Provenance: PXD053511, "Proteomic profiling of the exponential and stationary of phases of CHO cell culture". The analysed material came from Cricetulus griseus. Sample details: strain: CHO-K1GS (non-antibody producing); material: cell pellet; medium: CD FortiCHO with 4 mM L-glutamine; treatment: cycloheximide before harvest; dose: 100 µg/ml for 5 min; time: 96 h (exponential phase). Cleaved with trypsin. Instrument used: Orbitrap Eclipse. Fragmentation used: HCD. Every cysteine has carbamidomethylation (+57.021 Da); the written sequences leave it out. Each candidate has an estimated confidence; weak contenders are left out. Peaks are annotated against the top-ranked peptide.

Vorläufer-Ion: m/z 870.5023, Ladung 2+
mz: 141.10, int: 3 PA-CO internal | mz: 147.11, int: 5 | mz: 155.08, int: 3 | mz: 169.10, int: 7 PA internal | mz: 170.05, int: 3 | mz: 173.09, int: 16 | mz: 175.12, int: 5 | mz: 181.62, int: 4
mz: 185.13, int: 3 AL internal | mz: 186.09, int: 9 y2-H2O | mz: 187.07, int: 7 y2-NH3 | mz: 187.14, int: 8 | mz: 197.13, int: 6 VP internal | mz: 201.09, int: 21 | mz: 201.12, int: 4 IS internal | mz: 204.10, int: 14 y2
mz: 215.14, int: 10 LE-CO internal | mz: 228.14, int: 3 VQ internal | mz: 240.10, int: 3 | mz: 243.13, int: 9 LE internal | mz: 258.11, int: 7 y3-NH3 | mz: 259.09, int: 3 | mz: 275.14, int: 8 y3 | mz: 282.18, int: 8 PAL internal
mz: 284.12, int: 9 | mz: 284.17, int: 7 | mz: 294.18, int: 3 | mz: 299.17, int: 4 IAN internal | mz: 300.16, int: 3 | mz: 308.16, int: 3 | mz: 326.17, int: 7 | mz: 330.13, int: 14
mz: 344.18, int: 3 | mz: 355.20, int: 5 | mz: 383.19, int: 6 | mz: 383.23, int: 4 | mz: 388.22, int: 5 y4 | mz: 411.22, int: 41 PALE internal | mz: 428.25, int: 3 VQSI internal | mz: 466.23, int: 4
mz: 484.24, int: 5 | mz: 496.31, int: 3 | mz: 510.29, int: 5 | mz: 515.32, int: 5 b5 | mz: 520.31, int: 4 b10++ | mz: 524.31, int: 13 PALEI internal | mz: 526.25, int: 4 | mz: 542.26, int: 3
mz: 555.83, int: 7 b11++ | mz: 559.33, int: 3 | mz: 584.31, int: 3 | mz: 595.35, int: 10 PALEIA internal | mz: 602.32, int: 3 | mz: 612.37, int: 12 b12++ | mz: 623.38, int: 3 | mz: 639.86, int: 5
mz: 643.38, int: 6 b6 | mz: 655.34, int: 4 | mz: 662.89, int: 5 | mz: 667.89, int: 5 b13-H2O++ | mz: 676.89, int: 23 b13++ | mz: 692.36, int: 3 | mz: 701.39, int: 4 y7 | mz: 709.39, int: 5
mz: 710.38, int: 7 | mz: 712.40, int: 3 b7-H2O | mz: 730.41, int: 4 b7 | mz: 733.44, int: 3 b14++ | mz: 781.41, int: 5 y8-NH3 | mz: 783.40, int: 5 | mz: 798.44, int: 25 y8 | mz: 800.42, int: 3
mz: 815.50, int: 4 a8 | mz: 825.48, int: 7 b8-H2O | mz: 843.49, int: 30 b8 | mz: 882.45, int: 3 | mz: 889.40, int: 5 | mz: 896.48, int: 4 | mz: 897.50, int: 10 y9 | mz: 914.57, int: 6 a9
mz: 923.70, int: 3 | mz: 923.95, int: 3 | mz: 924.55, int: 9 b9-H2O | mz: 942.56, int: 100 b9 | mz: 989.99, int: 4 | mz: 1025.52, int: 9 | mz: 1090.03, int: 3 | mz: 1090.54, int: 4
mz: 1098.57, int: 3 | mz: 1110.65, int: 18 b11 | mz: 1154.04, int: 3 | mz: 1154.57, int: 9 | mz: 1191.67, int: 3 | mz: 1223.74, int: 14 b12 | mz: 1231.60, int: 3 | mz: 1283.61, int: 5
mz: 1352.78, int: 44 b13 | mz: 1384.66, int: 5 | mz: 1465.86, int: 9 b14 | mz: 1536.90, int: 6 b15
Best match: KISSVQSIVPALEIANA
Probability: 99%
Molecular formula: C77H134N20O25 | Mass error: +4.1 ppm | Cleavages seen: 11 of 16